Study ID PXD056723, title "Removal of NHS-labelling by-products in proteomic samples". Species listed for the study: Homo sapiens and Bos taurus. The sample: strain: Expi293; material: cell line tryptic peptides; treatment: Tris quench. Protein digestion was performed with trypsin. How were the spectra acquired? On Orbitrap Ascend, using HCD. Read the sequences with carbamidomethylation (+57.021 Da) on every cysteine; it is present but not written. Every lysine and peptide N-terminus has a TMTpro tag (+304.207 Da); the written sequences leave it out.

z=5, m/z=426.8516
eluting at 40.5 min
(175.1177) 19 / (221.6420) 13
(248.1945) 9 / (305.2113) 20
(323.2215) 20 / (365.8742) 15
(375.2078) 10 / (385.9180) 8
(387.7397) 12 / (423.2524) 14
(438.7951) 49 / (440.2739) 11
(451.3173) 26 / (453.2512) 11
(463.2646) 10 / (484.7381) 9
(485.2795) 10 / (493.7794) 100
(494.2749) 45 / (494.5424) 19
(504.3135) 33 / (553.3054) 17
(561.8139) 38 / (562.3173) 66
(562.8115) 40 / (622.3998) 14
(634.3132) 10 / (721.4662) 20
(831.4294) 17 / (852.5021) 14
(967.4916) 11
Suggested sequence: LRAEPDHMVLGKR
P(correct): 0.95
Modifications: only the fixed ones | Formula: C81[13C]14H162N24[15N]4O24S | Calculated monoisotopic mass: 2129.2389 Da | Mass error: -8.1 ppm | Explained intensity: 51% | Cleavages seen: 6 of 12 | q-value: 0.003 | Observed mass: 2129.222 Da | Stretches of unproven order: L1-A3, P5-D6, V9-K12
Peak annotations: 175.1177 -> y1; 438.7951 -> y5²⁺; 504.3135 -> y6²⁺; 323.2215 -> b3²⁺; 387.7397 -> b4²⁺; 493.7794 -> b6²⁺; 562.3173 -> b7²⁺; 375.2078 -> b7³⁺; 553.3054 -> b7-H2O²⁺; 423.2524 -> prec-H2O⁵⁺; 305.2113 -> intact tag